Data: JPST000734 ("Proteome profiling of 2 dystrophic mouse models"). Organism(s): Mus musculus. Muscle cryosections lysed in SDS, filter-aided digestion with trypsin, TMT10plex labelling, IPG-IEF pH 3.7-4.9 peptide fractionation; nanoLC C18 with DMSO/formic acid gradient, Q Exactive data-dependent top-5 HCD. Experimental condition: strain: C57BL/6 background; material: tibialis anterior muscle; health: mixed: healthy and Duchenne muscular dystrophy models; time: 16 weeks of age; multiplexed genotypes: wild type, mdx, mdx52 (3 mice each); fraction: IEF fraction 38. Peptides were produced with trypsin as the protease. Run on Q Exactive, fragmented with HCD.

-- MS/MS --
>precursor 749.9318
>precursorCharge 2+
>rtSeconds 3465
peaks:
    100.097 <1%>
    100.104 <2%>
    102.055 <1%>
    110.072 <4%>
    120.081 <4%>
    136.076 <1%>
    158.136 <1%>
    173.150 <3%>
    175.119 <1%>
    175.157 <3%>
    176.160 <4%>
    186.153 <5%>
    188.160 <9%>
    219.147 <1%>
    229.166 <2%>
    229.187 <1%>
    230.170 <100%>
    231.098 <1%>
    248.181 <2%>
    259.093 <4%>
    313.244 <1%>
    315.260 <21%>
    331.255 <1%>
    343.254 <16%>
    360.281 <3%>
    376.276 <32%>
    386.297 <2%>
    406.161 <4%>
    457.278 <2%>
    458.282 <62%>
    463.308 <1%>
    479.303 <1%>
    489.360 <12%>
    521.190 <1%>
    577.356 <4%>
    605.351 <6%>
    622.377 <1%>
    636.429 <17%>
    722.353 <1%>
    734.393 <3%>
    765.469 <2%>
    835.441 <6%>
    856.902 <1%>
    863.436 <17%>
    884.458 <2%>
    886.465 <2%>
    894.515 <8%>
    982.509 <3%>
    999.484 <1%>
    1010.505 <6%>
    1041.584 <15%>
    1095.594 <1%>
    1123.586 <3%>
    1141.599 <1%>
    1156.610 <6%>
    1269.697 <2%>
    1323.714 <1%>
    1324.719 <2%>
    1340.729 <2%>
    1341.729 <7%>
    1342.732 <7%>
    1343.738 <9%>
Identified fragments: no ion series assigned
Putative peptide: none found